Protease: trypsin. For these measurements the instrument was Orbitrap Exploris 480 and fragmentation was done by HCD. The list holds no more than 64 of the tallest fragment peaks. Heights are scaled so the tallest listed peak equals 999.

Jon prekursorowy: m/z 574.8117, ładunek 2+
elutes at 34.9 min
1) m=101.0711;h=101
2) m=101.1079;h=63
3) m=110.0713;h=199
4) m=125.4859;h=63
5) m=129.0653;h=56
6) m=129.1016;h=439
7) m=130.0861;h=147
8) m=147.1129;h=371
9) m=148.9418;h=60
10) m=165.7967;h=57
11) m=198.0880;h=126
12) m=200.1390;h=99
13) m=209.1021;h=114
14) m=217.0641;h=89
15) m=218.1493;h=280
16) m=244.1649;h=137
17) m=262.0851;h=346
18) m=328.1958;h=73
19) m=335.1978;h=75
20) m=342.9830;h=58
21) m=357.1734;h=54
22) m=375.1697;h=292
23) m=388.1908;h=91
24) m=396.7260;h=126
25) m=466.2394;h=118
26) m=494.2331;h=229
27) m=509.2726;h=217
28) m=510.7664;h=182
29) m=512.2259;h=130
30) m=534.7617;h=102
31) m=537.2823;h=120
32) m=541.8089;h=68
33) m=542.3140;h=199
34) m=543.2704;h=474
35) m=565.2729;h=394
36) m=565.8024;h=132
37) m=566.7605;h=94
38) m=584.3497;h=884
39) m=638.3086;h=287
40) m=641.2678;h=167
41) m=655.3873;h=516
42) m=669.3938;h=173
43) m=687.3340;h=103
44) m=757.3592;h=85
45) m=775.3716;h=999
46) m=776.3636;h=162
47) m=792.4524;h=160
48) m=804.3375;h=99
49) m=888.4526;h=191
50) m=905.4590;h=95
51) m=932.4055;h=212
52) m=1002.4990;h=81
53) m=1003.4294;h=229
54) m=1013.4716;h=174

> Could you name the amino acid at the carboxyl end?
K = lysine.

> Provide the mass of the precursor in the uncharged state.
1147.609 Da [(m/z − 1.00728) × 2].

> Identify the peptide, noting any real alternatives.
AGLDHAPSRPK (near certain)

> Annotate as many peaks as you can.
101.0711  a2
101.1079  Imm-K
110.0713  Imm-H
129.0653  b2
129.1016  y1-H2O
130.0861  y1-NH3
147.1129  y1
244.1649  y2
328.1958  y6^2
357.1734  b4
396.7260  y7^2
466.2394  a5
494.2331  b5
565.2729  b6
565.8024  p-H2O^2
584.3497  y5
655.3873  y6
792.4524  y7
905.4590  b9
1002.4990  b10

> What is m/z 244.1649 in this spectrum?
The annotation at m/z 244.1649 is y2, which stands for the last 2 residues (PK), charge 1+.

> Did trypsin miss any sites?
It has none.

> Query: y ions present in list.
y1, y2, y5, y6 and y7.